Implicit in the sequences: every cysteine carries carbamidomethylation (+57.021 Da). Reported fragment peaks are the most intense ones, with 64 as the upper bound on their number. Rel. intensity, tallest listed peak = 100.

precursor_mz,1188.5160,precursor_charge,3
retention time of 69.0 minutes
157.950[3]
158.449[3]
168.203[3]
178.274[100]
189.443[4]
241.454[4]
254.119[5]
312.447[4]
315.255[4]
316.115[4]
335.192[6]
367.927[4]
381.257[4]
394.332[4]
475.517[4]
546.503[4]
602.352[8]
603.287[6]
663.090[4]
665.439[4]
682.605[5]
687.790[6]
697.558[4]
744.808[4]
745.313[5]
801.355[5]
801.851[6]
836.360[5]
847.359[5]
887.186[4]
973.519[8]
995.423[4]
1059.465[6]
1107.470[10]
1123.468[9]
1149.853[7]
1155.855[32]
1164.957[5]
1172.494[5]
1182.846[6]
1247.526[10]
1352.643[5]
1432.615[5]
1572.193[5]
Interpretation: RFSPDEDFEHNNLSS(+79.97)MNLDFDIEEGPITSK
P(correct): 50%
Other possibilities: RFSPDEDFEHNNLS(+79.97)SMNLDFDIEEGPITSK, probability 40%
Protein match: Sister chromatid cohesion protein 1 (MCD1, Q12158)
Taxon: Saccharomyces cerevisiae
Peaks accounted for for the leading candidate:
p-H3PO4^3: 1155.855
b9: 1123.468
y9: 973.519
y6: 602.352
y3: 335.192
b5: 603.287
b11^2: 687.790
p-NH3^3: 1182.846
b13^2 iso1: 801.851
b19^2: 1164.957
b12^2 iso1: 745.313
b7: 847.359
b24-H3PO4^2: 1432.615
b13^2: 801.355
b14-NH3^2: 836.360
b12^2: 744.808
int. EEG: 316.115

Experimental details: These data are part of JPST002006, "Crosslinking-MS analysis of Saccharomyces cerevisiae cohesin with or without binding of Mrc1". The sample was sourced from Saccharomyces cerevisiae. Sample conditions: material: purified proteins (cohesin, Tof1-Csm3, Chl1); treatment: with Mrc1; extract: size exclusion chromatography crosslink enrichment; fraction: SEC fraction 7. The proteins were cleaved with trypsin. These spectra were measured on Orbitrap Fusion Lumos.